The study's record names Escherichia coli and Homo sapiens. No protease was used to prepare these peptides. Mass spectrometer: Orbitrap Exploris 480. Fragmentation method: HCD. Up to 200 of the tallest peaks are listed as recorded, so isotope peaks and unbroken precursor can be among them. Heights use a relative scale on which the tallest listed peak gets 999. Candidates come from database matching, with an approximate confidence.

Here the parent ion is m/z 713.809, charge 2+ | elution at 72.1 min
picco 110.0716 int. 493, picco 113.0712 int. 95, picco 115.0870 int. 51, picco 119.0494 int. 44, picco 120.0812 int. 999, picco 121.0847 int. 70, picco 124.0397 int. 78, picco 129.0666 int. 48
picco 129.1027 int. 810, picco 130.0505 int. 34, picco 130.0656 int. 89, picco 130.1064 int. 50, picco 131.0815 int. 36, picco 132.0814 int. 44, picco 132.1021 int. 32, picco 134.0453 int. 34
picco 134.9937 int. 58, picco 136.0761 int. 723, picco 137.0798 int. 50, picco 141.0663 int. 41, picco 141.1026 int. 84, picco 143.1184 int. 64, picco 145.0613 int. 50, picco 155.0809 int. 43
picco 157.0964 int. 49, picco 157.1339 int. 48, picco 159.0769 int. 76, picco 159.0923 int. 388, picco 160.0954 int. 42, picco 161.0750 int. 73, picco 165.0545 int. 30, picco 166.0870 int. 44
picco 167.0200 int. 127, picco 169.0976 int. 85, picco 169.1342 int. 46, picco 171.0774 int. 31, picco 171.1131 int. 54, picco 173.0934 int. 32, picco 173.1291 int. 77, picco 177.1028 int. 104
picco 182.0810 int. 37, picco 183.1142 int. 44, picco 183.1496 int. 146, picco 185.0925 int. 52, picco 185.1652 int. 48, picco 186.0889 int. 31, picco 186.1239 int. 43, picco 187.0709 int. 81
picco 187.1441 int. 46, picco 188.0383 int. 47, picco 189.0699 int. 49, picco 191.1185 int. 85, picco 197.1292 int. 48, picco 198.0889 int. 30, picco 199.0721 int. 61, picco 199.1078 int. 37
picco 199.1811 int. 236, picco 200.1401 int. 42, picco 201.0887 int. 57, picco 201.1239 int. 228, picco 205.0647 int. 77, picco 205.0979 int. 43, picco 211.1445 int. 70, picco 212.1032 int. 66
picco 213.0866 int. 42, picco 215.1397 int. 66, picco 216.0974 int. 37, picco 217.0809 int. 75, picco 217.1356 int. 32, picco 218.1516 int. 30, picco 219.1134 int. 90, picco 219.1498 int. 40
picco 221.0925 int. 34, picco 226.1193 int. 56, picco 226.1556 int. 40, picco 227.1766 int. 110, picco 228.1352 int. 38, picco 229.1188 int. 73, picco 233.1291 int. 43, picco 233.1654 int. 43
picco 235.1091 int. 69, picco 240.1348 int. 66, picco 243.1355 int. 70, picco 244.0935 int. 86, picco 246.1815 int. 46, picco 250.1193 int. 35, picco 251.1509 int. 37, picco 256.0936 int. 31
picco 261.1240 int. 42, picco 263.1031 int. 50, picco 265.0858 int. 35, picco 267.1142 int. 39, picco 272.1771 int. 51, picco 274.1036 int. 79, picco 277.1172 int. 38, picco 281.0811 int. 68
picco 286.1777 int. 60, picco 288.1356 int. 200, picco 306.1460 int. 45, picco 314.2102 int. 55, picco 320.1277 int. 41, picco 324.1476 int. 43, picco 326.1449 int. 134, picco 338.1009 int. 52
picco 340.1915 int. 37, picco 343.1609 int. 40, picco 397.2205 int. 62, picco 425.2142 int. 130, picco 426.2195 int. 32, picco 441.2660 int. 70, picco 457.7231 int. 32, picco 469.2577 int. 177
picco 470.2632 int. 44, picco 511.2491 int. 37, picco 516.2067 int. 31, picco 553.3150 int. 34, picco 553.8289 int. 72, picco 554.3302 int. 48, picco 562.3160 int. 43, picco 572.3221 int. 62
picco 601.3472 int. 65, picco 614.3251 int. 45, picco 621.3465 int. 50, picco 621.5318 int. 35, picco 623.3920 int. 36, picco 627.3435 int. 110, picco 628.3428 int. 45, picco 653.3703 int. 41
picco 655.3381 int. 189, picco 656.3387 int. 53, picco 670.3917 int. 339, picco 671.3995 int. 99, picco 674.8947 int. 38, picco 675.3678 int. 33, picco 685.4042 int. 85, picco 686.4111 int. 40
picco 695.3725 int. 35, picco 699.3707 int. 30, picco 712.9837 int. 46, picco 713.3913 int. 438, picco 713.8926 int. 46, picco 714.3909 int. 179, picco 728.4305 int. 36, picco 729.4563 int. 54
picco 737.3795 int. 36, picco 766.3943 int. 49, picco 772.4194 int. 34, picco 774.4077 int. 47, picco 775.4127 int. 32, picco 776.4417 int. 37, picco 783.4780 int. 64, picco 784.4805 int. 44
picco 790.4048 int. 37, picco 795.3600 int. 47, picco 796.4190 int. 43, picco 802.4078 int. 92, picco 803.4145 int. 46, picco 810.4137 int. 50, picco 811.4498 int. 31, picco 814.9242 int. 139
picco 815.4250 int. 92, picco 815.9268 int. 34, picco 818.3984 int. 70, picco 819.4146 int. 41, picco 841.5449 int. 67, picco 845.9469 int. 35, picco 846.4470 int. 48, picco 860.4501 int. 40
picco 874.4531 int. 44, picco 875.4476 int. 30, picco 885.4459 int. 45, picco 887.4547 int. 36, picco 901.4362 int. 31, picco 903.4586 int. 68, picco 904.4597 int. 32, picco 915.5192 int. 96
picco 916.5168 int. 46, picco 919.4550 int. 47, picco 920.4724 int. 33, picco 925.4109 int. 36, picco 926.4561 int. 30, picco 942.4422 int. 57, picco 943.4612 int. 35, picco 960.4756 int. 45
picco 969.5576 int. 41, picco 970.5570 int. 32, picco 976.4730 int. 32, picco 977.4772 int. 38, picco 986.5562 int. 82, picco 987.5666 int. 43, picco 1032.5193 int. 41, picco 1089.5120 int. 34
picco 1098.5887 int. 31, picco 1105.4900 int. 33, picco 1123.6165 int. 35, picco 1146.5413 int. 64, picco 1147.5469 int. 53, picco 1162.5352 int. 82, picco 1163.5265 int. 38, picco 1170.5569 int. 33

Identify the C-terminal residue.
Aspartate, D.

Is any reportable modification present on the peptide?
Affirmative: oxidation on M11.

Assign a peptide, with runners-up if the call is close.
AFLHWFTGEGM[Oxidation]D
Probability correct: 99%

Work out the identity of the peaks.
mz,ion
134.05,y1
281.08,y2
338.10,y3
219.11,b2
469.26,b4
655.34,b5
802.41,b6
903.46,b7
960.48,b8
1089.51,b9
1146.54,b10
217.08,y2-CH4SO
274.10,y3-CH4SO
885.45,b7-H2O
191.12,a2
441.27,a4
627.34,a5
774.41,a6
244.09,GEG internal
288.14,FTG-H2O internal
306.15,FTG internal
110.07,imm. H
120.08,imm. F
159.09,imm. W
121.08,imm. F M+1
160.10,imm. W M+1
470.26,b4 M+1
628.34,a5 M+1
656.34,b5 M+1
775.41,a6 M+1
803.41,b6 M+1
904.46,b7 M+1
1147.55,b10 M+1

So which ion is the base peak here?
That peak, m/z 120.0812, is imm. F: the immonium ion of phenylalanine.